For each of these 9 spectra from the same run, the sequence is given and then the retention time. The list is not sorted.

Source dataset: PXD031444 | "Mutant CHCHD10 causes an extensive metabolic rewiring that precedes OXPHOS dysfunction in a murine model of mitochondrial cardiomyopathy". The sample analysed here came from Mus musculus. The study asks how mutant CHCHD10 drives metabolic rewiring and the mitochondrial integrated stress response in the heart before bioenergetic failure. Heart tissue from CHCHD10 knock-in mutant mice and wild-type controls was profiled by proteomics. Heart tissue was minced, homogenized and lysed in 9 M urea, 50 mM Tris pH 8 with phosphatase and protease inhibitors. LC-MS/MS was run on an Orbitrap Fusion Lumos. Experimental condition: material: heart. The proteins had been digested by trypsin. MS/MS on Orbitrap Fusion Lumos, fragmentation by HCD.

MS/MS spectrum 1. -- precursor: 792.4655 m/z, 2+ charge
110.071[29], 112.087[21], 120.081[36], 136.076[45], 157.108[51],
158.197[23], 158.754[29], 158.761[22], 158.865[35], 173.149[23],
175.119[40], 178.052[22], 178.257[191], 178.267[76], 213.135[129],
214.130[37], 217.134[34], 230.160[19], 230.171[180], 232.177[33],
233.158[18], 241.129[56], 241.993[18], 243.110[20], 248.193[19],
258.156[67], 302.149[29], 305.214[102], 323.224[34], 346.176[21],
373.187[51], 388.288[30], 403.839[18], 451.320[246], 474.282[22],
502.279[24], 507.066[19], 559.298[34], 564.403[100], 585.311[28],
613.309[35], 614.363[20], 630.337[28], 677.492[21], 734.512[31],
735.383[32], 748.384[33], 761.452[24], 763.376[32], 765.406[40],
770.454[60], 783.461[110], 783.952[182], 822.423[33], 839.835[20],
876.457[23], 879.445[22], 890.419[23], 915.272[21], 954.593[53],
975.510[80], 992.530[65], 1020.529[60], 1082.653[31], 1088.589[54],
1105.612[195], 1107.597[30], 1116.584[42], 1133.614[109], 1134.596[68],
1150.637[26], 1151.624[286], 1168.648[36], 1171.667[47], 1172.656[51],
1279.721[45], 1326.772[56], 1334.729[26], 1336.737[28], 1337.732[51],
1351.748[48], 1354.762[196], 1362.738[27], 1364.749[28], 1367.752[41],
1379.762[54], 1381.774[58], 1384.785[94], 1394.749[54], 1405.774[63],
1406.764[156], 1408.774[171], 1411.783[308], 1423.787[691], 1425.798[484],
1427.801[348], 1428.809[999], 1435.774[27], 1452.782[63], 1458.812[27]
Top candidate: RTPFGAYGGLLK(tmtpro) (0.99)
Matched peaks: 451.320 y1 | 564.403 y2 | 677.492 y3 | 734.512 y4 | 954.593 y6 | 1082.653 y8 | 1326.772 y10 | 258.156 b2 | 502.279 b4 | 559.298 b5 | 630.337 b6 | 1020.529 b10 | 1133.614 b11 | 241.129 b2-NH3 | 613.309 b6-NH3 | 890.419 b9-NH3 | 1116.584 b11-NH3 | 230.160 a2 | 474.282 a4 | 992.530 a10 | 1105.612 a11 | 783.461 precursor-H2O^2 | 783.952 precursor-NH3^2 | 302.149 int PFG | 346.176 int TPF | 373.187 int PFGA | 112.087 R-NH3 immonium | 120.081 F immonium | 136.076 Y immonium | 305.214 tag ion
Elution time: 57.7 minutes

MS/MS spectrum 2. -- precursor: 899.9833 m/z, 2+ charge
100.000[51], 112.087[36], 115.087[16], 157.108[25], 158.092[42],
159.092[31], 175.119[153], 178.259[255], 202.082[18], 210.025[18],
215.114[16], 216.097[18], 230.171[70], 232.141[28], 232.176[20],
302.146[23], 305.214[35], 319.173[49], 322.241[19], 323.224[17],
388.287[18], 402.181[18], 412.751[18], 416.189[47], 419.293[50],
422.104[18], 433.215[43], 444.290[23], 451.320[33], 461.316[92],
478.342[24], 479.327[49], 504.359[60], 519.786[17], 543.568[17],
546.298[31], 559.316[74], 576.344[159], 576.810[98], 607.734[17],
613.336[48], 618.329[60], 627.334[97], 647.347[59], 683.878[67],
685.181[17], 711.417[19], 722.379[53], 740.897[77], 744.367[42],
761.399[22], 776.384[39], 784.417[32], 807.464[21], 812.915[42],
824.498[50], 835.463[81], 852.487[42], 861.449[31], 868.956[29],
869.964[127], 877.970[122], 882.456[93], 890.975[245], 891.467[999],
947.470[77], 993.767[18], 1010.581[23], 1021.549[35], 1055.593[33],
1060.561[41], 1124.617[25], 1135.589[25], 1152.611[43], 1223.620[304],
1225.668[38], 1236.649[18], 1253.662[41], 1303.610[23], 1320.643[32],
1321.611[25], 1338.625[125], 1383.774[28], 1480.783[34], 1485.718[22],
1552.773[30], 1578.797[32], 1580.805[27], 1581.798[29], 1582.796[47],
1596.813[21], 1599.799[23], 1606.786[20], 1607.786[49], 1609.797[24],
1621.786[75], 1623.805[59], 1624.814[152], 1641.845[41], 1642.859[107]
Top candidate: (tmtpro)-RDYIWNTLNSGR (0.99)
Matched peaks: 175.119 y1 | 232.141 y2 | 319.173 y3 | 433.215 y4 | 546.298 y5 | 647.347 y6 | 761.399 y7 | 947.470 y8 | 1060.561 y9 | 1223.620 y10 | 461.316 b1 | 576.344 b2 | 852.487 b4 | 1152.611 b6 | 576.810 b6^2 | 1253.662 b7 | 627.334 b7^2 | 683.878 b8^2 | 1480.783 b9 | 740.897 b9^2 | 784.417 b10^2 | 812.915 b11^2 | 157.108 y1-H2O | 158.092 y1-NH3 | 215.114 y2-NH3 | 302.146 y3-NH3 | 416.189 y4-NH3 | 744.367 y7-NH3 | 1320.643 y11-H2O | 1321.611 y11-NH3 | 559.316 b2-NH3 | 722.379 b3-NH3 | 835.463 b4-NH3 | 1021.549 b5-NH3 | 1135.589 b6-NH3 | 618.329 b7-H2O^2 | 711.417 a3 | 824.498 a4 | 1124.617 a6 | 1225.668 a7 | 890.975 precursor-H2O^2 | 891.467 precursor-NH3^2 | 202.082 int NS | 216.097 int NT | 112.087 R-NH3 immonium | 159.092 W immonium | 305.214 tag ion
Elution time: 54.5 minutes

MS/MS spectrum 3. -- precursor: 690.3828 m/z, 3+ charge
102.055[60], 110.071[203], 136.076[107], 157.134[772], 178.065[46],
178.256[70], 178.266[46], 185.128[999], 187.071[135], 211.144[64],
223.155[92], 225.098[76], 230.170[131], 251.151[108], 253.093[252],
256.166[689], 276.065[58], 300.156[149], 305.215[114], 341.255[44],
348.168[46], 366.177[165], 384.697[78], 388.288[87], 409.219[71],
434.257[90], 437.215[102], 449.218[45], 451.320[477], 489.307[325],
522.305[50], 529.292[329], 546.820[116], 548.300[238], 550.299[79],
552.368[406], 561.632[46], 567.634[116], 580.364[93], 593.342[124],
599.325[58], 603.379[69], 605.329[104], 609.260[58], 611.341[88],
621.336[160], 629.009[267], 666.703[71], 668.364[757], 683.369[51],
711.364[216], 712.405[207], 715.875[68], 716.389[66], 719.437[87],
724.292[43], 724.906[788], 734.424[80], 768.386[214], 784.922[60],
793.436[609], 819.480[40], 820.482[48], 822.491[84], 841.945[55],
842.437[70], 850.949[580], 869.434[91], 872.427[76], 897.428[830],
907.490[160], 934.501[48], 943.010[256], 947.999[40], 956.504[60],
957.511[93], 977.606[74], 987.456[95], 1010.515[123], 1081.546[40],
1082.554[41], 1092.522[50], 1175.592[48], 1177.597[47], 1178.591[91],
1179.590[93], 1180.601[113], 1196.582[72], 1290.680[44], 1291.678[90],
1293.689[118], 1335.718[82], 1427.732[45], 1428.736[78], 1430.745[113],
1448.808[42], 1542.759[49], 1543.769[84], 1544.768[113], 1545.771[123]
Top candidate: ALAIDHLNEDQLREK(tmtpro) (0.99)
Matched peaks: 451.320 y1 | 580.364 y2 | 977.606 y5 | 489.307 y5^2 | 546.820 y6^2 | 611.341 y7^2 | 1335.718 y8 | 668.364 y8^2 | 1448.808 y9 | 724.906 y9^2 | 793.436 y10^2 | 850.949 y11^2 | 907.490 y12^2 | 605.329 y12^3 | 943.010 y13^2 | 629.009 y13^3 | 666.703 y14^3 | 185.128 b2 | 256.166 b3 | 621.336 b6 | 734.424 b7 | 719.437 y3-NH3 | 716.389 y9-NH3^2 | 784.922 y10-NH3^2 | 841.945 y11-H2O^2 | 842.437 y11-NH3^2 | 934.501 y13-NH3^2 | 157.134 a2 | 593.342 a6 | 223.155 int HL-CO | 225.098 int DH-CO | 251.151 int HL | 253.093 int DH | 300.156 int AID | 366.177 int IDH | 437.215 int AIDH | 102.055 E immonium | 110.071 H immonium | 305.215 tag ion
Elution time: 42.3 minutes

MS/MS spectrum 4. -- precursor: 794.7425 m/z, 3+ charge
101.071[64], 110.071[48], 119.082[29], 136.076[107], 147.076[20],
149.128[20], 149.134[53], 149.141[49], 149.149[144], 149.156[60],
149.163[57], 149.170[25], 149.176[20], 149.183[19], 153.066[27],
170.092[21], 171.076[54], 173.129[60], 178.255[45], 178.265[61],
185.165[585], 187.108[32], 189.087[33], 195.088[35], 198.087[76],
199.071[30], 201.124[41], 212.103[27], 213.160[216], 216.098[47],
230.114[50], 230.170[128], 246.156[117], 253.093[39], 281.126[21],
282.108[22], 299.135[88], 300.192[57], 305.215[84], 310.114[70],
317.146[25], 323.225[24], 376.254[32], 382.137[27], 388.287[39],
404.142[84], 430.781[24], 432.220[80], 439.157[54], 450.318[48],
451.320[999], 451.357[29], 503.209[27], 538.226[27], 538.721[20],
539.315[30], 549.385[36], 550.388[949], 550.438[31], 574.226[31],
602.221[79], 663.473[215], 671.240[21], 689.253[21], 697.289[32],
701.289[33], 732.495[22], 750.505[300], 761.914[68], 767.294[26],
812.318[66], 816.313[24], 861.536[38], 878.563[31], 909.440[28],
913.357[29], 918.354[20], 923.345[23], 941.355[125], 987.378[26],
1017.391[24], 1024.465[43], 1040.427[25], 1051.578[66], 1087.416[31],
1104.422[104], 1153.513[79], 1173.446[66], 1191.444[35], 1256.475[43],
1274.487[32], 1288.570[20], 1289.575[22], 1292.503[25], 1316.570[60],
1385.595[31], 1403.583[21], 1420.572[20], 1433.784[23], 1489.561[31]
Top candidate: IVSSNDVGHDEYSTQSLVK(tmtpro) (0.99)
Matched peaks: 451.320 y1 | 550.388 y2 | 663.473 y3 | 750.505 y4 | 878.563 y5 | 213.160 b2 | 300.192 b3 | 909.440 b9 | 1024.465 b10 | 1153.513 b11 | 1316.570 b12 | 732.495 y4-H2O | 861.536 y5-NH3 | 430.781 y5-H2O^2 | 1385.595 b13-H2O | 185.165 a2 | 171.076 int ST-H2O | 173.129 int SL-CO | 187.108 int VS | 189.087 int ST | 195.088 int GH | 198.087 int QS-H2O | 201.124 int SL | 212.103 int TQ-H2O | 216.098 int QS | 230.114 int TQ | 253.093 int HD | 299.135 int STQ-H2O | 310.114 int GHD | 317.146 int STQ | 382.137 int HDE | 404.142 int SSND | 439.157 int GHDE | 101.071 Q immonium | 110.071 H immonium | 136.076 Y immonium | 305.215 tag ion
Elution time: 39.4 minutes

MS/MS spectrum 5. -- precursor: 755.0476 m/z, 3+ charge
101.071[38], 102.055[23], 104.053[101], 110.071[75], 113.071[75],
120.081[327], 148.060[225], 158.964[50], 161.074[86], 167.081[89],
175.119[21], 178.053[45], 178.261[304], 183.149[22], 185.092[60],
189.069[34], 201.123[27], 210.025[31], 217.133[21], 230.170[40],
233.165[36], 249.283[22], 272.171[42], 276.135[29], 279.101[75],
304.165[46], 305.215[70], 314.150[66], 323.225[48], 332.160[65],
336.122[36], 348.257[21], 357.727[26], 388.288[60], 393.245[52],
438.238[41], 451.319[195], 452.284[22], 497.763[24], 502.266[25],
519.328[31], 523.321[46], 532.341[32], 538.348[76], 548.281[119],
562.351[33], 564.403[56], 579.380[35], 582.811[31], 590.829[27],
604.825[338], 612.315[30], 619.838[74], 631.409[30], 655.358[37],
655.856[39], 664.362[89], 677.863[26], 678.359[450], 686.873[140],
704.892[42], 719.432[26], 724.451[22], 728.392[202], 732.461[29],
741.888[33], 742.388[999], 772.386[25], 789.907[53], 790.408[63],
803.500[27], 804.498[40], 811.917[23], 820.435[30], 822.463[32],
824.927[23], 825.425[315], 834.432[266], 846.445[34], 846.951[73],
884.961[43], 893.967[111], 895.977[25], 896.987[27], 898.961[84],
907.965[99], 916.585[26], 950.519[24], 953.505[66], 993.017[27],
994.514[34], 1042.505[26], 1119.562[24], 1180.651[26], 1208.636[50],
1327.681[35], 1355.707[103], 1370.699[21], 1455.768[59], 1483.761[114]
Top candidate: (tmtpro)-FRC(cam)PETLFQPSFIGME (0.99)
Matched peaks: 148.060 y1 | 279.101 y2 | 336.122 y3 | 452.284 b1 | 994.514 b5 | 497.763 b5^2 | 548.281 b6^2 | 1208.636 b7 | 604.825 b7^2 | 1355.707 b8 | 678.359 b8^2 | 1483.761 b9 | 742.388 b9^2 | 834.432 b11^2 | 907.965 b12^2 | 993.017 b14^2 | 825.425 b11-H2O^2 | 898.961 b12-H2O^2 | 1180.651 a7 | 1455.768 a9 | 161.074 int GM-CO | 167.081 int PS-H2O | 185.092 int PS | 189.069 int GM | 276.135 int FQ | 314.150 int PSF-H2O | 332.160 int PSF | 502.266 int PSFIG | 101.071 Q immonium | 102.055 E immonium | 104.053 M immonium | 120.081 F immonium | 305.215 tag ion
Elution time: 96.9 minutes

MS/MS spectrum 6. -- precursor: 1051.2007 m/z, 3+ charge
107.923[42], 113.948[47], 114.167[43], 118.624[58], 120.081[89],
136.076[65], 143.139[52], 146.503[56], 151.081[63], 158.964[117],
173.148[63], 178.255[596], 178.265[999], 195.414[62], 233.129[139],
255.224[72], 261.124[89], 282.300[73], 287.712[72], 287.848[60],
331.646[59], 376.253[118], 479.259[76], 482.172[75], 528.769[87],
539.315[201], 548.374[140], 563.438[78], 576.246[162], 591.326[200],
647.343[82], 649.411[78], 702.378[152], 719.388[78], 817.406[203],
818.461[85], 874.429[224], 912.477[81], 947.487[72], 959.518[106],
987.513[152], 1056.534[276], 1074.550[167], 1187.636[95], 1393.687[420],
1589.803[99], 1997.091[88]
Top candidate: (tmtpro)-AYYN(deam)GISLFNNPVPYWEVQPATFR (0.99)
Matched peaks: 591.326 y5 | 719.388 y6 | 818.461 y7 | 947.487 y8 | 1393.687 y11 | 1589.803 y13 | 376.253 b1 | 539.315 b2 | 702.378 b3 | 817.406 b4 | 874.429 b5 | 987.513 b6 | 1074.550 b7 | 1187.636 b8 | 1056.534 b7-H2O | 959.518 a6 | 233.129 int PY-CO | 261.124 int PY | 576.246 int PYWE | 120.081 F immonium | 136.076 Y immonium
Elution time: 112.0 minutes

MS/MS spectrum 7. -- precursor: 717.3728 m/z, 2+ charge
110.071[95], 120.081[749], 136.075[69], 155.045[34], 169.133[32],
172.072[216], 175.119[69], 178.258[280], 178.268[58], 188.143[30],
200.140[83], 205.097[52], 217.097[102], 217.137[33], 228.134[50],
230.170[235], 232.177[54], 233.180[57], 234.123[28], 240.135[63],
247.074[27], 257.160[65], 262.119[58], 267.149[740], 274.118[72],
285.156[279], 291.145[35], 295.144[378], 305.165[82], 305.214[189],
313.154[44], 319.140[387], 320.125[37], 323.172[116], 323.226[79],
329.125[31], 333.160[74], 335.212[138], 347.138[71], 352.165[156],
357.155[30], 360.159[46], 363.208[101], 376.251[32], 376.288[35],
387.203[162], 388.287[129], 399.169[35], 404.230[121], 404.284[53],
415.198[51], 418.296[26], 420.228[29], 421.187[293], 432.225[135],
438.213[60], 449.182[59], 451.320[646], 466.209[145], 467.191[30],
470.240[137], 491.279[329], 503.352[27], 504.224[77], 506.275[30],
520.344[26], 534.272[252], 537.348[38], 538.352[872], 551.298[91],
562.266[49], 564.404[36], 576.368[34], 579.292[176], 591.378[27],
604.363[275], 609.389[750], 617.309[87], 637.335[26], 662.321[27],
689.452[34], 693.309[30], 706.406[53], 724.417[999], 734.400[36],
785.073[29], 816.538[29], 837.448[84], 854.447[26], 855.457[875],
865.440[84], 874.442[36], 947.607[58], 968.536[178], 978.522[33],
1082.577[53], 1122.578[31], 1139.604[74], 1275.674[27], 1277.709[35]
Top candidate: FFGNLMDASK(tmtpro) (0.99)
Matched peaks: 451.320 y1 | 538.352 y2 | 609.389 y3 | 724.417 y4 | 855.457 y5 | 968.536 y6 | 1082.577 y7 | 1139.604 y8 | 295.144 b2 | 352.165 b3 | 466.209 b4 | 579.292 b5 | 520.344 y2-H2O | 591.378 y3-H2O | 706.406 y4-H2O | 837.448 y5-H2O | 1122.578 y8-NH3 | 449.182 b4-NH3 | 562.266 b5-NH3 | 693.309 b6-NH3 | 267.149 a2 | 438.213 a4 | 551.298 a5 | 172.072 int GN | 200.140 int NL-CO | 205.097 int FG | 228.134 int NL | 247.074 int MD | 285.156 int GNL | 319.140 int FGN | 360.159 int LMD | 432.225 int FGNL | 120.081 F immonium | 305.214 tag ion
Elution time: 63.4 minutes

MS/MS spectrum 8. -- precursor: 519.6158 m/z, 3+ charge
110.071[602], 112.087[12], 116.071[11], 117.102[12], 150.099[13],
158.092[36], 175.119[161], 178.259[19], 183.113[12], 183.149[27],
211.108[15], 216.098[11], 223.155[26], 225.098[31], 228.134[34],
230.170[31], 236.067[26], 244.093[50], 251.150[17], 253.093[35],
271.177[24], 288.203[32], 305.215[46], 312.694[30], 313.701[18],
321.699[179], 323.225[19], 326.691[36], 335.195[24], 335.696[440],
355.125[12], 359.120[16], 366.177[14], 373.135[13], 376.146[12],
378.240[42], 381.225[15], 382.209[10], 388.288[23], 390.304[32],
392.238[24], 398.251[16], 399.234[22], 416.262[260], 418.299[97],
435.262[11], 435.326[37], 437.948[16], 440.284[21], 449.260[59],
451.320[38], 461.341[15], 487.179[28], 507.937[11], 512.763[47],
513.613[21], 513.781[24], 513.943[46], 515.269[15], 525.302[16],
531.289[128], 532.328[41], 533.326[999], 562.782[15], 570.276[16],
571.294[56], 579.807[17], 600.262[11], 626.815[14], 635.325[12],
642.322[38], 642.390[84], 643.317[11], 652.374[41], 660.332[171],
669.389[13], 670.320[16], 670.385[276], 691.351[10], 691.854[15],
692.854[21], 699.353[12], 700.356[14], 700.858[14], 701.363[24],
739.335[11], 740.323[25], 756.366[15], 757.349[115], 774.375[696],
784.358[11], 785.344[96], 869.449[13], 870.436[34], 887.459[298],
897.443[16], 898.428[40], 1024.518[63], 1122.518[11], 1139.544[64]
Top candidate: (tmtpro)-IDHLNEDQLR (0.99)
Matched peaks: 175.119 y1 | 288.203 y2 | 416.262 y3 | 531.289 y4 | 660.332 y5 | 774.375 y6 | 887.459 y7 | 1024.518 y8 | 512.763 y8^2 | 1139.544 y9 | 570.276 y9^2 | 418.299 b1 | 533.326 b2 | 670.385 b3 | 335.696 b3^2 | 392.238 b4^2 | 449.260 b5^2 | 513.781 b6^2 | 571.294 b7^2 | 635.325 b8^2 | 158.092 y1-NH3 | 271.177 y2-NH3 | 398.251 y3-H2O | 399.234 y3-NH3 | 642.322 y5-H2O | 756.366 y6-H2O | 757.349 y6-NH3 | 869.449 y7-H2O | 870.436 y7-NH3 | 1122.518 y9-NH3 | 652.374 b3-H2O | 326.691 b3-H2O^2 | 562.782 b7-NH3^2 | 626.815 b8-NH3^2 | 390.304 a1 | 642.390 a3 | 513.613 precursor-H2O^3 | 513.943 precursor-NH3^3 | 216.098 int NE-CO | 223.155 int HL-CO | 225.098 int DH-CO | 228.134 int LN | 244.093 int NE | 251.150 int HL | 253.093 int DH | 355.125 int EDQ-H2O | 359.120 int NED | 366.177 int DHL | 373.135 int EDQ | 487.179 int NEDQ | 110.071 H immonium | 112.087 R-NH3 immonium | 305.215 tag ion
Elution time: 35.3 minutes

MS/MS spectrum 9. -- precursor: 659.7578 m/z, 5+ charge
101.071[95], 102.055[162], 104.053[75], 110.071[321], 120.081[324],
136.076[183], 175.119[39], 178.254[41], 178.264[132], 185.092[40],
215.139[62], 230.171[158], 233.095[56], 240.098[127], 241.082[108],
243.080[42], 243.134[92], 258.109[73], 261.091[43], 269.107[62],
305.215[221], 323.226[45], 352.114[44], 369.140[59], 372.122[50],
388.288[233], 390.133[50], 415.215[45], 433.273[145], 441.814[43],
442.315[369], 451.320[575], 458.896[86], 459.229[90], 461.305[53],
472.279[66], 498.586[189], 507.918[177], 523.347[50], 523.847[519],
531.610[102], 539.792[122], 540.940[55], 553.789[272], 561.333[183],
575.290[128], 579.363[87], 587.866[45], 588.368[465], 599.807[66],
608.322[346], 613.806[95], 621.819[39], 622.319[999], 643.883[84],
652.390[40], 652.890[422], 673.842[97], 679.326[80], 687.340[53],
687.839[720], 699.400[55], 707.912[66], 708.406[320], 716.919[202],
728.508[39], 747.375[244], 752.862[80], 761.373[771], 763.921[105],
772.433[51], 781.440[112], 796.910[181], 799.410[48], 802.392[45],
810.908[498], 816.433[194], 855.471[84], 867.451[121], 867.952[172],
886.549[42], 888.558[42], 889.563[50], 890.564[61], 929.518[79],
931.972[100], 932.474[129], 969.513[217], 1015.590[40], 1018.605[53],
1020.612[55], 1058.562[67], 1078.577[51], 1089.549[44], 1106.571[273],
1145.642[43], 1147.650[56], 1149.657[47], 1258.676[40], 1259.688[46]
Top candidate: (tmtpro)-QQFFNHHMFVLEQEEYK(tmtpro)K(tmtpro) (0.99)
Matched peaks: 451.320 y1 | 442.315 y2^2 | 523.847 y3^2 | 588.368 y4^2 | 652.890 y5^2 | 716.919 y6^2 | 781.440 y7^2 | 433.273 b1 | 561.333 b2 | 708.406 b3 | 855.471 b4 | 969.513 b5 | 1106.571 b6 | 553.789 b6^2 | 622.319 b7^2 | 415.215 b7^3 | 687.839 b8^2 | 458.896 b8^3 | 761.373 b9^2 | 507.918 b9^3 | 810.908 b10^2 | 540.940 b10^3 | 867.451 b11^2 | 931.972 b12^2 | 579.363 y4-H2O^2 | 643.883 y5-H2O^2 | 707.912 y6-H2O^2 | 772.433 y7-H2O^2 | 1089.549 b6-NH3 | 613.806 b7-NH3^2 | 679.326 b8-NH3^2 | 752.862 b9-NH3^2 | 802.392 b10-NH3^2 | 1078.577 a6 | 215.139 int LE-CO | 240.098 int EQ-H2O | 243.134 int LE | 258.109 int EQ | 269.107 int HM | 101.071 Q immonium | 102.055 E immonium | 104.053 M immonium | 110.071 H immonium | 120.081 F immonium | 136.076 Y immonium | 305.215 tag ion | 459.229 b8^3 M+1 | 867.952 b11^2 M+1 | 932.474 b12^2 M+1
Elution time: 62.5 minutes